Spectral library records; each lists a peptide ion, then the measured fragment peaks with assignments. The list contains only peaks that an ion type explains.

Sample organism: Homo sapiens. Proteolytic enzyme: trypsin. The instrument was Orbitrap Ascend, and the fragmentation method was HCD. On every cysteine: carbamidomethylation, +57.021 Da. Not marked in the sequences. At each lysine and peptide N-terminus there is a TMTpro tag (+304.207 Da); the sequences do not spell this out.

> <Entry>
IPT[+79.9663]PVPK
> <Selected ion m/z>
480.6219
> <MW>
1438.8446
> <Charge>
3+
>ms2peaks
(274.690 41) <y2++>
(279.074 2) <int PT[+79.9663]>
(305.214 8) <intact tag>
(390.303 11) <a1+>
(418.298 77) <b1+>
(451.320 27) <y1+>
(515.351 1) <b2+>
(548.373 100) <y2+>
(598.389 45) <b3-H3PO4+>
(647.442 1) <y3+>
(696.366 2) <b3+>
(794.509 3) <b5-H3PO4+>
(864.491 1) <a5+>
(892.486 2) <b5+>
END
Match confidence: 0.99